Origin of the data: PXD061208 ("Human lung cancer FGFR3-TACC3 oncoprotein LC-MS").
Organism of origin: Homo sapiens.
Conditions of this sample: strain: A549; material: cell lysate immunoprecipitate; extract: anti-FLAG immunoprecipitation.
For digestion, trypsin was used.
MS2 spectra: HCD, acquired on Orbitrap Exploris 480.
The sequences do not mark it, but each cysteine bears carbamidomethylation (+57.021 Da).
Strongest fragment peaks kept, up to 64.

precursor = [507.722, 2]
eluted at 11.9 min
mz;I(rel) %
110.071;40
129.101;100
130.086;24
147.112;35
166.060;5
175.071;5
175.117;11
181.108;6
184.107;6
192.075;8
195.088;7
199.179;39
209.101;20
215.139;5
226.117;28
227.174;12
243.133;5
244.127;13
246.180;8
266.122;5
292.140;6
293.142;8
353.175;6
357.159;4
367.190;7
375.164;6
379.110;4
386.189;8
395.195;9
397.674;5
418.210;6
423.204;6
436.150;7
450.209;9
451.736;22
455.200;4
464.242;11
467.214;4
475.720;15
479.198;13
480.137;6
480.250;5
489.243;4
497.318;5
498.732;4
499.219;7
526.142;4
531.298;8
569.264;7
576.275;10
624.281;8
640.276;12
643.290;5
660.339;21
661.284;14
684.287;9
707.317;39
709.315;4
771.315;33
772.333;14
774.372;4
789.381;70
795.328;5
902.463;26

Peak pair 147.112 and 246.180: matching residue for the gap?
The gap comes to 99.068. The residue that fits is valine (V), residue mass 99.068.

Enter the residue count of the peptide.
Length: 8 residues.

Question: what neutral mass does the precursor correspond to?
The calculation (m/z − 1.00728) × 2 returns 1013.429 Da.

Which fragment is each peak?
147.112 y1, 246.180 y2, 480.250 y4, 640.276 y5, 771.315 y6, 450.209 y7²⁺, 244.127 b2, 375.164 b3, 129.101 y1-H2O, 130.086 y1-NH3, 576.275 y5-CH4SO, 707.317 y6-CH4SO, 418.210 y7-CH4SO²⁺, 226.117 b2-H2O, 357.159 b3-H2O, 475.720 p-CH4SO²⁺, 379.110 internal MCS, 526.142 internal MCSM(ox)

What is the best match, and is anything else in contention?
DKMCSM(ox)VK (confidence 98%)

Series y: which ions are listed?
y1, y2, y4, y5, y6 and y7.

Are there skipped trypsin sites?
1, C-terminal to K2.